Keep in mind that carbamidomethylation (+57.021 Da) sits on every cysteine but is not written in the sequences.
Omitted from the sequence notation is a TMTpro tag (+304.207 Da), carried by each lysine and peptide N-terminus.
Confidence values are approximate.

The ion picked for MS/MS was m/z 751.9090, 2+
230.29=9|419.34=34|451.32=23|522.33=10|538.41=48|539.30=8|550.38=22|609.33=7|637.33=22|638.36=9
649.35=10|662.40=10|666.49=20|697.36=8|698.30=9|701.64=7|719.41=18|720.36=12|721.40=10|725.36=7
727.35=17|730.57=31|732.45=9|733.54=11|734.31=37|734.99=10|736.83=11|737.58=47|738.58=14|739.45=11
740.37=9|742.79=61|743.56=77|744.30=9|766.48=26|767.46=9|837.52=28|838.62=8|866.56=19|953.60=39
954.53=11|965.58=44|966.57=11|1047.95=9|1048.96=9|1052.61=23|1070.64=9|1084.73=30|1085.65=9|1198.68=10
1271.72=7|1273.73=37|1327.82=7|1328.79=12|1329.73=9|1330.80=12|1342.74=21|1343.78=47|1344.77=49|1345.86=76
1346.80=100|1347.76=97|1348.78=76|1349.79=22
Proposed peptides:
#1 NMSEAQSK (firm, 99%)
Mods: only the fixed ones
Theoretical neutral mass: 1501.8056 Da
Share of listed intensity explained: 38%
Bond coverage: 7 of 7
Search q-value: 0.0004
From protein: Centrosomal protein of 290 kDa (CEP290, O15078)
Species: Homo sapiens
Neutral mass: 1501.803 Da
Interpreted peaks: {"b1": 419.34, "y1": 451.32, "a2": 522.33, "y2": 538.41, "y2 iso1": 539.30, "b2": 550.38, "a3": 609.33, "b3": 637.33, "b3 iso1": 638.36, "y3": 666.49, "y4": 737.58, "y4 iso1": 738.58, "precursor-H2O²⁺": 742.79, "b4": 766.48, "b4 iso1": 767.46, "b5": 837.52, "b5 iso1": 838.62, "y5": 866.56, "y6": 953.60, "y6 iso1": 954.53, "b6": 965.58, "b6 iso1": 966.57, "b7": 1052.61, "y7": 1084.73, "y7 iso1": 1085.65}

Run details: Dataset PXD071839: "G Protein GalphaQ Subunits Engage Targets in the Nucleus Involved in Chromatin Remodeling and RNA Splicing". Species of origin: Homo sapiens. Conditions of this sample: strain: HEK293A; material: cells; extract: streptavidin pulldown of biotinylated proteins; multiplexed conditions: Galphaq(Q209L)-TurboID, Galphaq(wild type)-TurboID, TurboID-CaaX control. Enzymatic digestion was performed using trypsin. Peptides were fragmented with CID and the spectra were recorded on Orbitrap Fusion. Fragments were measured at unit resolution, so match them within 0.5 m/z.